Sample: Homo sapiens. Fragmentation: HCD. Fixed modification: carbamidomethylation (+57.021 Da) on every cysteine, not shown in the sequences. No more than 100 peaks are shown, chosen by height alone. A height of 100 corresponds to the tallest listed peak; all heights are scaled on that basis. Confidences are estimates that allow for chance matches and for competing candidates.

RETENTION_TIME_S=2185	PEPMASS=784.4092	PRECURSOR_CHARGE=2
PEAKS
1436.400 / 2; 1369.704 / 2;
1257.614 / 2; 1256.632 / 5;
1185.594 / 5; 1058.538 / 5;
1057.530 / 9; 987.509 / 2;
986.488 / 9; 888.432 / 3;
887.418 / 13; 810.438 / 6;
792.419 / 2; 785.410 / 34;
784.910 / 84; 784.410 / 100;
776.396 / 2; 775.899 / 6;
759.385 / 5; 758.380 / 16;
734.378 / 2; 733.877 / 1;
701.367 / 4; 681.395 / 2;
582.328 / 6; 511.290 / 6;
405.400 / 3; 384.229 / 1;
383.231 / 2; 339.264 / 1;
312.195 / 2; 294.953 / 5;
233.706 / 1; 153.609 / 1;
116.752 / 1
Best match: TPLAQAVEGPSENVR (secure)
Elemental formula: C66H110N20O24 | Theoretical neutral mass: 1566.8002 Da | Cleavages seen: 9 of 14 | Species: Homo sapiens | Stretches of unproven order: P10-R15
Explained peaks:
ion	m/z
b3	312.20
b4	383.23
b5	511.29
b6	582.33
b7	681.40
y6	701.37
y14^2	733.88
y14^2 isotope	734.38
y7	758.38
y7 isotope	759.39
precursor-NH3^2	775.90
precursor-NH3^2 isotope	776.40
precursor^2	784.41
precursor^2 isotope	784.91
precursor^2 2nd isotope	785.41
b8-H2O	792.42
b8	810.44
y8	887.42
y9	986.49
y10	1057.53
y10 isotope	1058.54
y11	1185.59
y12	1256.63
y13	1369.70